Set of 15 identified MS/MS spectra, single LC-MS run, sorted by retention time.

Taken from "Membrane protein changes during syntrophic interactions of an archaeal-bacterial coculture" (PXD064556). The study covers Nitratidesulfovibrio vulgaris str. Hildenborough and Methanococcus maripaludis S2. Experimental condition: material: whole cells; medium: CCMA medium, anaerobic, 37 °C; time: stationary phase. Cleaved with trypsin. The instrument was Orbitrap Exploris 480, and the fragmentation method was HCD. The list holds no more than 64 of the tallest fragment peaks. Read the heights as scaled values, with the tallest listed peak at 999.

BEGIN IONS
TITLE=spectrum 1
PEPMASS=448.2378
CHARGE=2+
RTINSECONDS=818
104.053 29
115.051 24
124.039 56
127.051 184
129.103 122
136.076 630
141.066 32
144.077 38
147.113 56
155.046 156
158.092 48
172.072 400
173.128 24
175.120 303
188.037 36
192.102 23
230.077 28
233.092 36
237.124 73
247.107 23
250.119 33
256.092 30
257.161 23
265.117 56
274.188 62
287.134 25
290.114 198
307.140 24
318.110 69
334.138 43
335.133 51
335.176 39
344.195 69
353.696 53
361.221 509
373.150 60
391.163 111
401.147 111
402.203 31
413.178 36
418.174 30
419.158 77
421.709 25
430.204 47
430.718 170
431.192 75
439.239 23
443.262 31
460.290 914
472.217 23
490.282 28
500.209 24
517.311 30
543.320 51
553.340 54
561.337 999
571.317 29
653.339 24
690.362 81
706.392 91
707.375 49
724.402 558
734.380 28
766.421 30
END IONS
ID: GNYTVSVR
Certainty: confident
Explained peaks:
mz,ion
175.12,y1+
274.19,y2+
361.22,y3+
460.29,y4+
561.34,y5+
724.40,y6+
172.07,b2+
335.13,b3+
158.09,y1-NH3+
257.16,y2-NH3+
344.20,y3-NH3+
443.26,y4-NH3+
706.39,y6-H2O+
707.38,y6-NH3+
353.70,y6-H2O++
155.05,b2-NH3+
318.11,b3-NH3+
418.17,b4-H2O+
419.16,b4-NH3+
144.08,a2+
307.14,a3+
237.12,internal YT-CO
247.11,internal YT-H2O
265.12,internal YT
136.08,imm(Y)

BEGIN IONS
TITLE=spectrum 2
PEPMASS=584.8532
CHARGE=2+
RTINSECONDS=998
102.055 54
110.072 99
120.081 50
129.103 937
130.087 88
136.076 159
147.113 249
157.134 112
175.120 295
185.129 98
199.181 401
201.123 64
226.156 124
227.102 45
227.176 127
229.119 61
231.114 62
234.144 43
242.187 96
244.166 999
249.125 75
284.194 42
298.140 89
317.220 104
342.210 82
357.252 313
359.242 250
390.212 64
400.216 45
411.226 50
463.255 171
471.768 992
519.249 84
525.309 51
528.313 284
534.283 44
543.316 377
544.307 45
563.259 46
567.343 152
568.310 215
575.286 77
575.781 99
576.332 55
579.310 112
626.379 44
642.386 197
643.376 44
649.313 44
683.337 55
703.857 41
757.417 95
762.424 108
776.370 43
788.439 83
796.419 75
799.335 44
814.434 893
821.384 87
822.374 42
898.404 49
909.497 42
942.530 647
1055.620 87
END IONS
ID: ILKGDVPEGLK
Certainty: confident
Explained peaks:
mz,ion
147.11,y1+
317.22,y3+
543.32,y5+
642.39,y6+
757.42,y7+
814.43,y8+
942.53,y9+
471.77,y9++
1055.62,y10+
528.31,y10++
227.18,b2+
129.10,y1-H2O+
130.09,y1-NH3+
242.19,y2-H2O+
525.31,y5-H2O+
796.42,y8-H2O+
463.26,y9-NH3++
199.18,a2+
227.10,internal PE
102.06,imm(E)

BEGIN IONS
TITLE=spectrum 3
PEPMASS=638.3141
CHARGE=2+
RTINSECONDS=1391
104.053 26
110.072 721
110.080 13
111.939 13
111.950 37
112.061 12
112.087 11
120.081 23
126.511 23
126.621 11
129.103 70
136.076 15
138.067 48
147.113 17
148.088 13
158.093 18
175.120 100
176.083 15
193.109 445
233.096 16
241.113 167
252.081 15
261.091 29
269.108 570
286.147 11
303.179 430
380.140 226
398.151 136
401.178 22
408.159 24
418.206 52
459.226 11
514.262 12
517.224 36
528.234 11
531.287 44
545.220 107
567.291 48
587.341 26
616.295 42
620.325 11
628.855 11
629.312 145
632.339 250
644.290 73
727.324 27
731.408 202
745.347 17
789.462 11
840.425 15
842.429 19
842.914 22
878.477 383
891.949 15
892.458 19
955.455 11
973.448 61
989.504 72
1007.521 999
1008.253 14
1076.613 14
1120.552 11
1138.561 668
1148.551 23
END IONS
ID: HMEFVTIDGAR
Certainty: confident
Explained peaks:
mz,ion
175.12,y1+
303.18,y3+
418.21,y4+
531.29,y5+
632.34,y6+
731.41,y7+
878.48,y8+
1007.52,y9+
1138.56,y10+
269.11,b2+
398.15,b3+
545.22,b4+
644.29,b5+
973.45,b8+
158.09,y1-NH3+
401.18,y4-NH3+
514.26,y5-NH3+
989.50,y9-H2O+
1120.55,y10-H2O+
380.14,b3-H2O+
727.32,b6-H2O+
241.11,a2+
517.22,a4+
616.30,a5+
629.31,p-H2O++
233.10,internal ME-CO
261.09,internal ME
408.16,internal MEF
104.05,imm(M)
110.07,imm(H)
112.09,imm(R-NH3)
120.08,imm(F)

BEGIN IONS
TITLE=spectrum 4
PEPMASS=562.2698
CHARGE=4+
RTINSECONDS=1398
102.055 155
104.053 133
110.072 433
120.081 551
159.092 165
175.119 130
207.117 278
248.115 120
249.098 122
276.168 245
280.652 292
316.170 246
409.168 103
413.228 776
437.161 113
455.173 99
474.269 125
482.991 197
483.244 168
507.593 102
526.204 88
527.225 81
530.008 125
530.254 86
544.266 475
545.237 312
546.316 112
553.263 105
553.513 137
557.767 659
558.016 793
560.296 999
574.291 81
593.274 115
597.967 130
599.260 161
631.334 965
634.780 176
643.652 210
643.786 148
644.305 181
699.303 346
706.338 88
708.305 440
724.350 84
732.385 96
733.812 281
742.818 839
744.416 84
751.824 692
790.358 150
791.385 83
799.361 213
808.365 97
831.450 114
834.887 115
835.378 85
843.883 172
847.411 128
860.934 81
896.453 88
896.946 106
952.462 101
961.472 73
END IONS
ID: EGMHAAEGRFEAESLAFHTR
Certainty: confident
Explained peaks:
mz,ion
175.12,y1+
276.17,y2+
413.23,y3+
207.12,y3++
560.30,y4+
280.65,y4++
631.33,y5+
316.17,y5++
744.42,y6+
831.45,y7+
507.59,y13+++
860.93,y15++
574.29,y15+++
896.45,y16++
597.97,y16+++
643.65,y17+++
482.99,y17++++
706.34,y19+++
530.01,y19++++
455.17,b4+
643.79,b12++
708.31,b13++
751.82,b14++
808.37,b15++
843.88,b16++
437.16,b4-H2O+
599.26,b11-H2O++
634.78,b12-H2O++
699.30,b13-H2O++
742.82,b14-H2O++
799.36,b15-H2O++
835.38,b16-NH3++
102.06,a1+
557.77,p-H2O++++
558.02,p-NH3++++
104.05,imm(M)
110.07,imm(H)
120.08,imm(F)
483.24,y17++++ iso1
530.25,y19++++ iso1

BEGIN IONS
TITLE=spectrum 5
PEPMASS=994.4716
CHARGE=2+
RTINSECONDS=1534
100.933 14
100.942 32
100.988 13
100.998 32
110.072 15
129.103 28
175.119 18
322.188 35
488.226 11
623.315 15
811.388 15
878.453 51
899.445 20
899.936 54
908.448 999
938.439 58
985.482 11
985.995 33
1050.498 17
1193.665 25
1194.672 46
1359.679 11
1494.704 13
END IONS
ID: GDPPRGQQVDWETAEFR
Certainty: probable
Explained peaks:
mz,ion
175.12,y1+
322.19,y2+
623.32,y5+
938.44,y7+
811.39,y13++
908.45,y15++
1050.50,b10+
899.45,y15-H2O++
899.94,y15-NH3++

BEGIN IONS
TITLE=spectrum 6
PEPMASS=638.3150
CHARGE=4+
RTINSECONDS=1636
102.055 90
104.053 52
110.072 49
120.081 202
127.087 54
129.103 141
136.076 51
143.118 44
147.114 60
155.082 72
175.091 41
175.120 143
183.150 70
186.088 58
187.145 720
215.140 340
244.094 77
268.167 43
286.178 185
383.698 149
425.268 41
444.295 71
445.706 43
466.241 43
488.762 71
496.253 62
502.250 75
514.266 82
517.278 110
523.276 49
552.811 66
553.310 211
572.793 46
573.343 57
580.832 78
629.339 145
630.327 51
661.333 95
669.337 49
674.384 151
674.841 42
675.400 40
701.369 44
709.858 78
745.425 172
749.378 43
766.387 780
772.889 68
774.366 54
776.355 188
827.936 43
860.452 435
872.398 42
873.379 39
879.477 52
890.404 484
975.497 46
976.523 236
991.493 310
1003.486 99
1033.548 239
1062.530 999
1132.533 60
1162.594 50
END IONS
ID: EREVFDNLEAANEGPLPDEHLR
Certainty: confident
Explained peaks:
mz,ion
175.12,y1+
425.27,y3+
669.34,y5+
766.39,y6+
383.70,y6++
879.48,y7+
976.52,y8+
488.76,y8++
1033.55,y9+
517.28,y9++
1162.59,y10+
709.86,y13++
514.27,b4+
661.33,b5+
776.36,b6+
890.40,b7+
445.71,b7++
1003.49,b8+
502.25,b8++
1132.53,b9+
572.79,y10-H2O++
496.25,b4-H2O+
872.40,b7-H2O+
873.38,b7-NH3+
102.06,a1+
975.50,a8+
127.09,internal GP-CO
155.08,internal GP
186.09,internal AN
244.09,internal NE
268.17,internal GPL
110.07,imm(H)
120.08,imm(F)

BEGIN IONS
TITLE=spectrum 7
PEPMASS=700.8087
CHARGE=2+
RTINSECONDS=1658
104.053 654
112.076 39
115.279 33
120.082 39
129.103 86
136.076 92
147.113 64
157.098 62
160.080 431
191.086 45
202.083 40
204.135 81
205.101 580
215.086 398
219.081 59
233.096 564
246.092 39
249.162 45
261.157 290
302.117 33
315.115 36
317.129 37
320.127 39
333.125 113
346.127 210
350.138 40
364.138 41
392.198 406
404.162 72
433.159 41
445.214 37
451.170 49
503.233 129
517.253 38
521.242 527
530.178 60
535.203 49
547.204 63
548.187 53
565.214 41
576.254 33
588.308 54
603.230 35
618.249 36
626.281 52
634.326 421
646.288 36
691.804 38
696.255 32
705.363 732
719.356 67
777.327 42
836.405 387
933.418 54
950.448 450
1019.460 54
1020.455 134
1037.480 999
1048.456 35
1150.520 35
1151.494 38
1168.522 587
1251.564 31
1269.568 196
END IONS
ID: MTMSNMAIEMGGK
Certainty: confident
Explained peaks:
mz,ion
147.11,y1+
204.14,y2+
261.16,y3+
392.20,y4+
521.24,y5+
634.33,y6+
705.36,y7+
836.41,y8+
950.45,y9+
1037.48,y10+
1168.52,y11+
1269.57,y12+
233.10,b2+
364.14,b3+
451.17,b4+
565.21,b5+
696.26,b6+
129.10,y1-H2O+
503.23,y5-H2O+
933.42,y9-NH3+
1020.46,y10-NH3+
1150.52,y11-H2O+
1151.49,y11-NH3+
576.25,y11-NH3++
1251.56,y12-H2O+
626.28,y12-H2O++
215.09,b2-H2O+
346.13,b3-H2O+
433.16,b4-H2O+
547.20,b5-H2O+
548.19,b5-NH3+
205.10,a2+
691.80,p-H2O++
191.09,internal MS-CO
202.08,internal SN
219.08,internal MS
246.09,internal NM
302.12,internal TMS-H2O
315.12,internal MSN-H2O
317.13,internal NMA
320.13,internal TMS
333.13,internal MSN
404.16,internal SNMA
445.21,internal MAIE
104.05,imm(M)

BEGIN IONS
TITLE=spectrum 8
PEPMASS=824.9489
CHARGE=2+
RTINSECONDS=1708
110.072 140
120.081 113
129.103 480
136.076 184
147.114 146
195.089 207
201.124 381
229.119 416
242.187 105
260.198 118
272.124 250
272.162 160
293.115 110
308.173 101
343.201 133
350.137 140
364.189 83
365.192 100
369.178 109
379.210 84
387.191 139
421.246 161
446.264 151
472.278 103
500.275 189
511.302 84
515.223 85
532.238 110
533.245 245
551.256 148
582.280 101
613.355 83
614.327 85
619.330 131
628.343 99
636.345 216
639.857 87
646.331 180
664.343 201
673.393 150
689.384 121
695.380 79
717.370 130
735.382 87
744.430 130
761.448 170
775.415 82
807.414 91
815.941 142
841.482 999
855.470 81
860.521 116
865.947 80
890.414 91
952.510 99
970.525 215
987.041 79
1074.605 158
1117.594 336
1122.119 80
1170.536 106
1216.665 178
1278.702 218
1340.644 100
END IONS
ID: VGDVGFDVVHLNLHK
Certainty: confident
Explained peaks:
mz,ion
147.11,y1+
511.30,y4+
761.45,y6+
860.52,y7+
1074.61,y9+
1278.70,y11+
639.86,y11++
689.38,y12++
775.42,y14++
272.12,b3+
744.43,y6-NH3+
129.10,a2+
815.94,p-H2O++
110.07,imm(H)
120.08,imm(F)

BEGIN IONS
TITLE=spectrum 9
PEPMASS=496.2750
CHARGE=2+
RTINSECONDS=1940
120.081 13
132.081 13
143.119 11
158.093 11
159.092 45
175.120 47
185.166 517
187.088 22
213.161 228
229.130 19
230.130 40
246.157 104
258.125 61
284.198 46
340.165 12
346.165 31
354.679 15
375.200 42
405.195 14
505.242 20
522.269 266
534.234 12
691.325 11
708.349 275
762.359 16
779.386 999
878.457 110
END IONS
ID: LVAWFEAR
Certainty: confident
Explained peaks:
mz,ion
175.12,y1+
246.16,y2+
375.20,y3+
522.27,y4+
708.35,y5+
354.68,y5++
779.39,y6+
878.46,y7+
213.16,b2+
284.20,b3+
158.09,y1-NH3+
229.13,y2-NH3+
505.24,y4-NH3+
691.33,y5-NH3+
346.17,y5-NH3++
762.36,y6-NH3+
185.17,a2+
230.13,internal AW-CO
258.13,internal AW
405.20,internal AWF
534.23,internal AWFE
120.08,imm(F)
159.09,imm(W)

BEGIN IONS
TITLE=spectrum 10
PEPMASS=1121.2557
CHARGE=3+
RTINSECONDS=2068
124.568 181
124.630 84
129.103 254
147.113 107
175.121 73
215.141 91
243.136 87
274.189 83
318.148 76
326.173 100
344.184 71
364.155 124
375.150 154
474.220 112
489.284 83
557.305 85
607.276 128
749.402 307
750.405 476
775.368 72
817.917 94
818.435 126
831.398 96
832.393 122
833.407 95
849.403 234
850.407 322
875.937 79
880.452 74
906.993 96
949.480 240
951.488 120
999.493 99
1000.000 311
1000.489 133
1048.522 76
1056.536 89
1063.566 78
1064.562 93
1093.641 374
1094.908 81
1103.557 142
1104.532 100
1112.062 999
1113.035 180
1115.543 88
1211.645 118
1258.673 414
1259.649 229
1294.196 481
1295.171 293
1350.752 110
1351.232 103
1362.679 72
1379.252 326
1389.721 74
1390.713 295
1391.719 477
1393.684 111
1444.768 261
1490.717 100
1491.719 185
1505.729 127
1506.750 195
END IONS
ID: STGEVMGIAPTFEEAYLKGQLAGGQRLPQQGK
Certainty: probable
Explained peaks:
mz,ion
147.11,y1+
557.31,y5+
1258.67,y23++
1294.20,y24++
1350.75,y25++
1379.25,y26++
1444.77,y27++
375.15,b4+
474.22,b5+
775.37,b8+
1112.06,b21++
129.10,y1-H2O+
1103.56,b21-NH3++
1259.65,b25-H2O++
1506.75,b29-H2O++
364.16,internal EAY

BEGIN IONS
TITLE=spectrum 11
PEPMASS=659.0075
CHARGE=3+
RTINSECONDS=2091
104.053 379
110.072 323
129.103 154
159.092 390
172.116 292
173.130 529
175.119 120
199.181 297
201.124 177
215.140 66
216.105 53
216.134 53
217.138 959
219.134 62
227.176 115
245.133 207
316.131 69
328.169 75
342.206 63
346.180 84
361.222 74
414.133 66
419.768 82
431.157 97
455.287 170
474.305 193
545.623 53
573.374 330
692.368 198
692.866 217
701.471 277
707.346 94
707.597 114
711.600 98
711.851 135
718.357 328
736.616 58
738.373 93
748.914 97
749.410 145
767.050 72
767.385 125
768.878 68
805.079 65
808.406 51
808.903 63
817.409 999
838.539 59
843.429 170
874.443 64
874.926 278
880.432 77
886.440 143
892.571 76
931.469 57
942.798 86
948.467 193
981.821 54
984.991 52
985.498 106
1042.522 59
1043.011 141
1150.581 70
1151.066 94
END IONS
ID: LLDPTPFELSGMVDRER
Certainty: probable
Explained peaks:
mz,ion
175.12,y1+
718.36,y12++
768.88,y13++
817.41,y14++
874.93,y15++
931.47,y16++
227.18,b2+
342.21,b3+
808.41,y14-H2O++
808.90,y14-NH3++
199.18,a2+
104.05,imm(M)
Probable co-eluting peptide: MLTVWEDLSKDGYDHLTEEDAHKVLSVR (5+), giving b2+ 245.13, b3+ 346.18, y3+ 361.22, y4+ 474.31, y5+ 573.37, y6+ 701.47

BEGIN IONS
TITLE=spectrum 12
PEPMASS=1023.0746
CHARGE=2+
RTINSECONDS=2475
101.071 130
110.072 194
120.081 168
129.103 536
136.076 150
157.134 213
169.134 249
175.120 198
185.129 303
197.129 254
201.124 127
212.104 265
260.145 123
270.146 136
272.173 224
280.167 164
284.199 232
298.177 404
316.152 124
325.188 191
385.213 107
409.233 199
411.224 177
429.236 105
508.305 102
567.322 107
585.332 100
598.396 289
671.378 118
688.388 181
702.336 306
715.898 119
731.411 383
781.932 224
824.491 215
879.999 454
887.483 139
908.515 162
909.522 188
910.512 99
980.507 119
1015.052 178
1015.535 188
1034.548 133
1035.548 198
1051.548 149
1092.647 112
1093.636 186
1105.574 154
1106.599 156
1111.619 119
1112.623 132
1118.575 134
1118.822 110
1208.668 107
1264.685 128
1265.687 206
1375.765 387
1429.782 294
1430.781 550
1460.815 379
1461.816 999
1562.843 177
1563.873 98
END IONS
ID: SSLPVTPVGDALGMLVVHPR
Certainty: probable
Explained peaks:
mz,ion
175.12,y1+
272.17,y2+
409.23,y3+
508.31,y4+
908.52,y8+
1092.65,y10+
1264.69,y12+
1460.82,y14+
385.21,b4+
585.33,b6+
887.48,b18++
270.15,b3-H2O+
567.32,b6-H2O+
110.07,imm(H)

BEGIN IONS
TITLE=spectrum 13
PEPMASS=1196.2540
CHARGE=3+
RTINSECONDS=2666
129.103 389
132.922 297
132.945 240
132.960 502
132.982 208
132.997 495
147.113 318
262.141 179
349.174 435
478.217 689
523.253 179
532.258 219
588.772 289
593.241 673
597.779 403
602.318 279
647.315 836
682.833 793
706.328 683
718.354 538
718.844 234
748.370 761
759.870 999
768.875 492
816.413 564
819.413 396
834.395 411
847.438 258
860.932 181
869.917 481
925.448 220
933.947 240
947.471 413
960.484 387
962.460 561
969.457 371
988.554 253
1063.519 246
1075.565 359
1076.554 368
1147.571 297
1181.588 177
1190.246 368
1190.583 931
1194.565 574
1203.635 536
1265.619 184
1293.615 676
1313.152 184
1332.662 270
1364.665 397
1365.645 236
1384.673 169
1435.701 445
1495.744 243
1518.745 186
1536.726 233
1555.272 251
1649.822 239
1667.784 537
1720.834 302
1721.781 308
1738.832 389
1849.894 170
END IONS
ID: AFRETLEDTMVAATLAQAGDYEGAKQILDESDK
Certainty: confident
Explained peaks:
mz,ion
147.11,y1+
262.14,y2+
349.17,y3+
478.22,y4+
593.24,y5+
706.33,y6+
819.41,y7+
947.47,y8+
1075.57,y9+
1203.64,y11+
602.32,y11++
1332.66,y12+
1495.74,y13+
748.37,y13++
1667.78,y15+
834.40,y15++
1738.83,y16+
869.92,y16++
933.95,y17++
969.46,y18++
1147.57,y22++
1313.15,y25++
847.44,b7+
962.46,b8+
1063.52,b9+
532.26,b9++
1194.57,b10+
597.78,b10++
1293.62,b11+
647.32,b11++
1364.67,b12+
682.83,b12++
1435.70,b13+
718.35,b13++
1536.73,b14+
768.88,b14++
1649.82,b15+
860.93,b16++
960.48,b18++
1384.67,b26++
1555.27,b29++
129.10,y1-H2O+
1721.78,y16-NH3+
523.25,b9-H2O++
588.77,b10-H2O++
1518.75,b14-H2O+
759.87,b14-H2O++
816.41,b15-H2O++
1265.62,a11+
1190.25,p-H2O+++
1190.58,p-NH3+++

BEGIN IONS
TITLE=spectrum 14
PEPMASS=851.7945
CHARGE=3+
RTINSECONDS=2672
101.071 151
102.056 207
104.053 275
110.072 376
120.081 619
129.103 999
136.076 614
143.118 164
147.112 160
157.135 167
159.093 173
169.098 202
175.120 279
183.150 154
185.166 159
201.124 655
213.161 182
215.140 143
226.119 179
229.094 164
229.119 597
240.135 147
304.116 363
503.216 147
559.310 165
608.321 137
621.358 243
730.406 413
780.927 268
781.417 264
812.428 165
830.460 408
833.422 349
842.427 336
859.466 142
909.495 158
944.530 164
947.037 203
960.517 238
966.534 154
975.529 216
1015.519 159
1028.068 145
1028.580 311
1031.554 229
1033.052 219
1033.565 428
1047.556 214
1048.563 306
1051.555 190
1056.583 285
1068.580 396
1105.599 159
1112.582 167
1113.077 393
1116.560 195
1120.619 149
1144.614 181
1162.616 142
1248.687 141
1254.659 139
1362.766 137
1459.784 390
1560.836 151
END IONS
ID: DLVNGPANIVTPAFLASEAEALGRK
Certainty: probable
Explained peaks:
mz,ion
147.11,y1+
960.52,y9+
1031.55,y10+
1459.78,y14+
730.41,y14++
1560.84,y15+
780.93,y15++
830.46,y16++
1028.07,y20++
1056.58,y21++
229.12,b2+
129.10,y1-H2O+
1047.56,y21-H2O++
975.53,b10-H2O+
201.12,a2+
226.12,internal GPA
102.06,imm(E)
120.08,imm(F)

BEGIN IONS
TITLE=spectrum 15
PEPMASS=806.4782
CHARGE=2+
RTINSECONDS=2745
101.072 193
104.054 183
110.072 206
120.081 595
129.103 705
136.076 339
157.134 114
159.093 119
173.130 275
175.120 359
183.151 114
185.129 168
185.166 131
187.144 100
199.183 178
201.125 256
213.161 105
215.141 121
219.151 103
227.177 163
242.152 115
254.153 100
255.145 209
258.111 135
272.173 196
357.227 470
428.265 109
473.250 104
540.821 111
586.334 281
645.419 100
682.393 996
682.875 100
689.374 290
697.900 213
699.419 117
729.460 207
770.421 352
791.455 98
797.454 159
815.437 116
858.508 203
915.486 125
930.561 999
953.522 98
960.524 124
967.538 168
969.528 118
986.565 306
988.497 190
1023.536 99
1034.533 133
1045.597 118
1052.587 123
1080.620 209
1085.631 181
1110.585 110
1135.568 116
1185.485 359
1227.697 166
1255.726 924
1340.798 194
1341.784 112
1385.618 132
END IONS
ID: SIRPIDWVLFIPR
Certainty: confident
Explained peaks:
mz,ion
175.12,y1+
272.17,y2+
645.42,y5+
930.56,y7+
1045.60,y8+
1255.73,y10+
201.13,b2+
357.23,b3+
682.39,b6+
967.54,b8+
1080.62,b9+
540.82,b9++
1227.70,b10+
255.15,y2-NH3+
697.90,y11-NH3++
173.13,a2+
185.17,internal VL-CO
213.16,internal VL
120.08,imm(F)
159.09,imm(W)